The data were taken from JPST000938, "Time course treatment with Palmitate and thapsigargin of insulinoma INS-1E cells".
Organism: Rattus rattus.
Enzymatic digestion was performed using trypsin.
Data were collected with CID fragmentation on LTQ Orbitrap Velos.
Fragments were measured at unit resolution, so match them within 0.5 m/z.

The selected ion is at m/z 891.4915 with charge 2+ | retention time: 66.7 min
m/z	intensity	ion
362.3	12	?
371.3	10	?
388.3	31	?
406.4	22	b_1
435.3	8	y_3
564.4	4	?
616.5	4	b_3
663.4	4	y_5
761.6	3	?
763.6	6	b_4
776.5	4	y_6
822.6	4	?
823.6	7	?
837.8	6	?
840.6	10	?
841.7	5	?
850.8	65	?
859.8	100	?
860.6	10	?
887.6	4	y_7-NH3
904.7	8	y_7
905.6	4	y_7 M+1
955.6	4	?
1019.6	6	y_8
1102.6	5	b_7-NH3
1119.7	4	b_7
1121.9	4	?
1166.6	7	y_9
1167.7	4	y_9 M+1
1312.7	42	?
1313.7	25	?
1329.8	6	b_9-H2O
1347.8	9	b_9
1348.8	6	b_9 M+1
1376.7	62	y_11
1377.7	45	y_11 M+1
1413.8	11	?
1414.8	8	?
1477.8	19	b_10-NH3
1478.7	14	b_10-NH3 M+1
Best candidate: (itraq8)-TPLFDQIIDM(ox)LR, 99%
Modifications: an iTRAQ 8-plex tag on the N-terminus and oxidation on M10; Chemical formula: C73[13C]7H132N19[15N]O23S; Theoretical neutral mass: 1780.9700 Da; Precursor mass error: -0.9 ppm; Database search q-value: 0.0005; Residues the ladder does not order: P2-L3, I8-D9, M10-R12